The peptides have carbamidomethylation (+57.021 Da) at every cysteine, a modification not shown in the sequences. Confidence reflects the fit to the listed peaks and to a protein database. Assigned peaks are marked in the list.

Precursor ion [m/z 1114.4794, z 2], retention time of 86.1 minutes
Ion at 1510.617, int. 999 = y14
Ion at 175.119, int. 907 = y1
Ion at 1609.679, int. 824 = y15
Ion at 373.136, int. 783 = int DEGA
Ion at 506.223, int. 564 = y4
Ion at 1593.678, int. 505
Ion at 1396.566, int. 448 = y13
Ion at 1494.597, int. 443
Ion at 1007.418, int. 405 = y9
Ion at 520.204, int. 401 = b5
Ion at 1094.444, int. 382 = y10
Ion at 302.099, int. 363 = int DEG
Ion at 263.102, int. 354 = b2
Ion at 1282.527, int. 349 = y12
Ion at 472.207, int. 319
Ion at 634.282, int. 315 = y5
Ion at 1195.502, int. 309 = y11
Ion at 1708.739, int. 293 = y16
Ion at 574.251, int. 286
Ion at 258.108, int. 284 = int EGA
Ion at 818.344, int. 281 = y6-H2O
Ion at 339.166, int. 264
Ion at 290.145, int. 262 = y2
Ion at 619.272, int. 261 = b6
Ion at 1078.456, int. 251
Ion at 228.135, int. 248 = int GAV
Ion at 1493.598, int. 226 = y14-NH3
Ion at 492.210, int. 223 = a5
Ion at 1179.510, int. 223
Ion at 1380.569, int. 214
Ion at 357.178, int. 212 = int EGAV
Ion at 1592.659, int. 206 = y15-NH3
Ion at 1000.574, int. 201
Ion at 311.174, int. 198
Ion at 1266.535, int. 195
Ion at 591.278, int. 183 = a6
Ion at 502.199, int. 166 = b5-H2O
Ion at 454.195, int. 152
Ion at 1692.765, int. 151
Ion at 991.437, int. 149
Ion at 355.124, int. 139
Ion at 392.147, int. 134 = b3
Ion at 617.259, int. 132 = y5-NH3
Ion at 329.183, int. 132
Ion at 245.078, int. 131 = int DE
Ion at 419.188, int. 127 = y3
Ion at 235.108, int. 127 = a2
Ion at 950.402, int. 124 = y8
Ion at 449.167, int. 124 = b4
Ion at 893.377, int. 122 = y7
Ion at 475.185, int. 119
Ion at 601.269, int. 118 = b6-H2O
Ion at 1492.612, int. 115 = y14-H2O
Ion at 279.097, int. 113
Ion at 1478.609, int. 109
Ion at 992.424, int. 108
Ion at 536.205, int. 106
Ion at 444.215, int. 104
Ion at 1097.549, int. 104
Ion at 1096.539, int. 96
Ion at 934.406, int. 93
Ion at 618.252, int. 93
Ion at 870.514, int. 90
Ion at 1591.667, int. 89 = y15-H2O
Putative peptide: FDEGAVVNNSTSGGGW(ox)QSEDR
Reliability: 0.75
Competing matches: something unlisted (0.25)
Neutral mass: 2226.944 Da

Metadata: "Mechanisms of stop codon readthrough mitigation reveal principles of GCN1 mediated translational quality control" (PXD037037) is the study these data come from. The study covers Caenorhabditis elegans and Homo sapiens. The proteins were cleaved with trypsin. Data were collected with HCD fragmentation on Q Exactive HF.